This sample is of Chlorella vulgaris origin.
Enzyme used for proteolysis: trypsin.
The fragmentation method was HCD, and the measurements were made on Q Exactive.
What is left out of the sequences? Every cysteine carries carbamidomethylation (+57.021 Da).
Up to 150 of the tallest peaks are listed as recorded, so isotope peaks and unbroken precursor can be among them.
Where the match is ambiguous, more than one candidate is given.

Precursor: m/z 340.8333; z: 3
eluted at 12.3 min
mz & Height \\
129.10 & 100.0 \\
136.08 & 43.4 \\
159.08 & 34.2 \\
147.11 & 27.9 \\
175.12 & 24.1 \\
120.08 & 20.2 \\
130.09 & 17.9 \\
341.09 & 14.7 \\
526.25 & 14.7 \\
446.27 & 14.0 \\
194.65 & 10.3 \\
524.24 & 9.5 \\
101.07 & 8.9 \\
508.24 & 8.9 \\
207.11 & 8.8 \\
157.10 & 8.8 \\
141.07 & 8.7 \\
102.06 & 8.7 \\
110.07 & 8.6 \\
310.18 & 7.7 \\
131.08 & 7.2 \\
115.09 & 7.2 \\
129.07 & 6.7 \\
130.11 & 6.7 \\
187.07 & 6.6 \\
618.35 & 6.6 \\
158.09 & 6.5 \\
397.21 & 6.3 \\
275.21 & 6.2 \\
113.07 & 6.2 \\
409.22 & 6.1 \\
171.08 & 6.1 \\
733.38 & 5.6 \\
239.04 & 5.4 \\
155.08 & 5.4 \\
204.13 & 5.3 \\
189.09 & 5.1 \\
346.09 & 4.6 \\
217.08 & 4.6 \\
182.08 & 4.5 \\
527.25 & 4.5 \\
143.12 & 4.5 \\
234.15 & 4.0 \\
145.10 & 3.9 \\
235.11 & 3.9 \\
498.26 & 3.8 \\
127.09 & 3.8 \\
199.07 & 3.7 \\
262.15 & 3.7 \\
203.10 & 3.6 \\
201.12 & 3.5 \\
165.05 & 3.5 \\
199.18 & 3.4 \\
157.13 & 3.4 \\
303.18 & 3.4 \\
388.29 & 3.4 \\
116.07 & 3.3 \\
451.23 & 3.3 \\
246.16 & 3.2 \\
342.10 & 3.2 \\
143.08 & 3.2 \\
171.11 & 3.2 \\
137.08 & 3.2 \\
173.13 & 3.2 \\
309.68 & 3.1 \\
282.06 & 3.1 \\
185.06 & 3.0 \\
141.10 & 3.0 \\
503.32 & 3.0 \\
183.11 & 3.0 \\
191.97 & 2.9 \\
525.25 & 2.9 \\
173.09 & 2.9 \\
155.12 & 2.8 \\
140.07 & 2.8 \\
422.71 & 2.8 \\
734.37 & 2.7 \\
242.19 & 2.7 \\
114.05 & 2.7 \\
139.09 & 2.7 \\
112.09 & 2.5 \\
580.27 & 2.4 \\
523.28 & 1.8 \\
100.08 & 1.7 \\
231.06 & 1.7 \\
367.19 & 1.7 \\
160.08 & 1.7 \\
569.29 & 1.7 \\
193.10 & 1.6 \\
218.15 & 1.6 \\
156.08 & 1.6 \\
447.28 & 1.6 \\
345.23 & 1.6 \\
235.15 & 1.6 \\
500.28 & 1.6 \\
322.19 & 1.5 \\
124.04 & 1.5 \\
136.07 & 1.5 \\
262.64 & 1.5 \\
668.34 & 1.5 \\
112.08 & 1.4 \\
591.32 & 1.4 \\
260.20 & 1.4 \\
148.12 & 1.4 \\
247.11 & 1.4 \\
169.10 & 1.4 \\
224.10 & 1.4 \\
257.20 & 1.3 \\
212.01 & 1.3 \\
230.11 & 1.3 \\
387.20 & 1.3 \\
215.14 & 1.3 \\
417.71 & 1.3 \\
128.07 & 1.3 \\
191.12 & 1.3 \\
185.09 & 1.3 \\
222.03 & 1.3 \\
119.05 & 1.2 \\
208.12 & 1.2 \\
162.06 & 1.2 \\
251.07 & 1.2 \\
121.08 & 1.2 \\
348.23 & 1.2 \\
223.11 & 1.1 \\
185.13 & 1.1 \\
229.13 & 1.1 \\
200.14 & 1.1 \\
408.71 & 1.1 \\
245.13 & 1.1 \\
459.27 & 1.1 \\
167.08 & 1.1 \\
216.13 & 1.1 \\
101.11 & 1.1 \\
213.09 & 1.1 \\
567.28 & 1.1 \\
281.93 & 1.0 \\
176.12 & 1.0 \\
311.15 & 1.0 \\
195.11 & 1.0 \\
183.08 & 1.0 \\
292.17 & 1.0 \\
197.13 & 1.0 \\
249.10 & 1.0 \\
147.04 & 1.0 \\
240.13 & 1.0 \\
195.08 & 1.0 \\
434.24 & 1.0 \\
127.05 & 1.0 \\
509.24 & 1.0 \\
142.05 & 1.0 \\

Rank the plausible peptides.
{"DATDDDLKK": "99%"}

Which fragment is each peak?
m/z 101.11: immonium K
m/z 129.10: y1-H2O
m/z 130.09: y1-NH3
m/z 130.11: y1-H2O isotope
m/z 147.11: y1
m/z 148.12: y1 isotope
m/z 159.08: a2
m/z 160.08: a2 isotope
m/z 187.07: b2
m/z 194.65: y3++
m/z 257.20: y2-H2O
m/z 275.21: y2
m/z 309.68: y5++
m/z 367.19: y6++
m/z 388.29: y3
m/z 408.71: y7-H2O++
m/z 417.71: y7++
m/z 503.32: y4
m/z 618.35: y5
m/z 733.38: y6

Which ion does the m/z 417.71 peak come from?
What appears at m/z 417.71 is y7++, namely the last 7 residues (TDDDLKK), charge 2+.

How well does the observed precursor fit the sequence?
Taking 340.8330 as the calculated m/z, the error equals +0.9 ppm.

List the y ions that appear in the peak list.
y1, y2, y3, y4, y5, y6 and y7.

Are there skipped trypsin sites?
1, C-terminal to K8.